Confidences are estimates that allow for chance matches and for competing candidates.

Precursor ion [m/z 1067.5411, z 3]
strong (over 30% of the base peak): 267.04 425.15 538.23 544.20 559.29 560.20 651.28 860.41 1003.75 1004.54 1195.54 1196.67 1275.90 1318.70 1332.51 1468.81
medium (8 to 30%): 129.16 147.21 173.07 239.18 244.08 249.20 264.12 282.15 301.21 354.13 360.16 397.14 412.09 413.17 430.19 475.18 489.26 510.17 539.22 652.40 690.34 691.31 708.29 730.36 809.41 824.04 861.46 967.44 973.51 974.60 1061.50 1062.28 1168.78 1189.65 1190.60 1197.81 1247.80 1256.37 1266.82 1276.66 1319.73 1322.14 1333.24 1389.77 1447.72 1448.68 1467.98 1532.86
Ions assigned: y1 147.21, y5 559.29, y6 690.34, y8 860.41, y9 973.51, y11 1189.65, y12 1318.70, y15++ 824.04, y18++ 1003.75, y24++ 1275.90, y25++ 1332.51, y28++ 1467.98, b2 267.04, b3 354.13, b4 425.15, b5 538.23, b6 651.28, b7 708.29, b8 809.41, b10 967.44, b12 1195.54, b24++ 1256.37, b23-H2O++ 1190.60, a4 397.14, a5 510.17, b5 isotope 539.22, y5 isotope 560.20, b6 isotope 652.40, y6 isotope 691.31, y8 isotope 861.46, y9 isotope 974.60, y12 isotope 1319.73
Candidates: {"HESAILGTGTIDPFDEAKESEIGLMPTTIK": 0.99}
Molecular formula: C140H226N34O49S
Calculated mass: 3199.5959 Da
Mass error: +1.8 ppm
Share of listed intensity explained: 62%
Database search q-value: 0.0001
Observed mass: 3199.601 Da
Order not shown by the fragments: H1-E2, G9-T10, I11-D12, P13-D15, E16-K18, S20-E21, G23-L24, P26-I29

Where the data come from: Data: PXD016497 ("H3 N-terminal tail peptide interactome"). The biological material was derived from Xenopus laevis. The sample: material: egg extract; extract: biotinylated H3.3 N-terminal tail peptide pull-down, streptavidin beads. Digestion enzyme: trypsin. Fragmentation was carried out by HCD, with Orbitrap Fusion as the instrument. Fragment masses are of low resolution, good to about 0.5 m/z.